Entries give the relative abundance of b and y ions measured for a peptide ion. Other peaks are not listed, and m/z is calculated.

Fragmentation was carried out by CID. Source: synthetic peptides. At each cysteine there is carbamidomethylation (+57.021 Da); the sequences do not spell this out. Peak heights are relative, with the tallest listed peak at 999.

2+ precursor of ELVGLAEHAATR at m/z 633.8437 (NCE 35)
243.13 110 b2
276.17 56 y2
342.20 24 b3
347.20 120 y3
378.19 59 y7(2+)
399.22 64 b4
418.24 207 y4
425.23 11 b8(2+)
434.74 80 y8(2+)
463.25 517 y9(2+)
496.26 8 b10(2+)
512.78 713 y10(2+)
546.79 8 b11(2+)
555.30 428 y5
569.32 162 y11(2+)
583.34 63 b6
684.34 458 y6
712.39 52 b7
755.38 999 y7
849.45 82 b8
868.46 164 y8
920.48 83 b9
925.48 588 y9
991.52 55 b10
1024.55 148 y10
1092.57 26 b11
1137.64 3 y11

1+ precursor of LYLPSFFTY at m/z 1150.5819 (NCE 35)
390.24 4 b3
430.20 10 y3
487.29 6 b4
574.32 40 b5
577.27 11 y4
664.30 5 y5
721.39 144 b6
761.35 999 y6
868.46 232 b7
874.43 383 y7
969.51 187 b8
1037.50 4 y8

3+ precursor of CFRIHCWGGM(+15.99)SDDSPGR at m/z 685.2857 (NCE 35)
232.14 28 y2
266.13 26 y5(2+)
289.15 9 b4(2+)
308.11 38 b2
329.19 257 y3
357.68 114 b5(2+)
367.16 35 y7(2+)
416.23 985 y4
437.69 482 b6(2+)
440.68 31 y8(2+)
464.21 234 b3
469.19 25 y9(2+)
531.25 999 y5
559.24 315 b8(2+)
577.29 258 b4
587.76 472 b9(2+)
646.28 287 y6
661.27 276 b10(2+)
670.75 577 y12(2+)
704.79 46 b11(2+)
714.35 901 b5
733.31 560 y7
739.28 277 y13(2+)
762.30 377 b12(2+)
795.82 54 y14(2+)
819.82 899 b13(2+)
863.33 99 b14(2+)
874.38 372 b6
880.35 139 y8
911.86 51 b15(2+)
937.37 309 y9
940.37 64 b16(2+)
947.41 37 y16(2+)
994.39 895 y10
1060.46 94 b7
1117.48 117 b8
1174.50 55 b9
1180.47 182 y11
1321.54 3 b10
1340.50 40 y12

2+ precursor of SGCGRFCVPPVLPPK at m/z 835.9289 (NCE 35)
244.17 18 y2
305.09 2 b3
341.22 440 y3
362.11 5 b4
374.24 10 y7(2+)
413.16 8 b7(2+)
454.30 62 y4
462.69 4 b8(2+)
511.22 23 b9(2+)
518.21 30 b5
553.37 11 y5
559.75 34 b10(2+)
577.33 19 y10(2+)
609.28 97 b11(2+)
650.42 51 y6
655.38 21 y11(2+)
665.82 104 b12(2+)
683.89 18 y12(2+)
714.35 77 b13(2+)
747.48 207 y7
762.88 61 b14(2+)
763.90 57 y13(2+)
792.41 85 y14(2+)
825.31 30 b7
846.54 7 y8
924.38 239 b8
1006.58 17 y9
1021.43 42 b9
1118.49 4 b10
1153.64 32 y10
1217.56 176 b11
1330.64 999 b12
1366.77 1 y12
1427.69 5 b13
1524.74 14 b14

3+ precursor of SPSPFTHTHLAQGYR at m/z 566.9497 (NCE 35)
169.59 1 y2(2+)
175.12 7 y1
185.09 67 b2
198.11 6 y3(2+)
262.13 14 y4(2+)
272.12 39 b3
297.65 2 y5(2+)
338.18 10 y2
354.20 22 y6(2+)
369.18 9 b4
395.20 34 y3
428.20 11 b8(2+)
473.25 69 y8(2+)
496.73 98 b9(2+)
516.25 23 b5
523.26 76 y4
541.78 42 y9(2+)
553.27 88 b10(2+)
588.79 40 b11(2+)
592.30 64 y10(2+)
594.30 146 y5
617.29 5 b6
652.82 18 b12(2+)
665.84 57 y11(2+)
681.33 12 b13(2+)
707.38 92 y6
714.36 999 y12(2+)
754.35 17 b7
757.88 609 y13(2+)
762.87 34 b14(2+)
806.40 19 y14(2+)
844.44 25 y7
855.40 8 b8
945.49 20 y8
992.46 9 b9
1082.55 5 y9
1105.54 1 b10
1183.60 3 y10
1330.67 1 y11

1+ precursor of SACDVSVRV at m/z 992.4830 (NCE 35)
319.11 6 b3
373.26 27 y3
434.13 40 b4
460.29 345 y4
533.20 49 b5
559.36 999 y5
620.23 28 b6
674.38 68 y6
719.30 14 b7
834.41 28 y7
875.40 283 b8
905.45 17 y8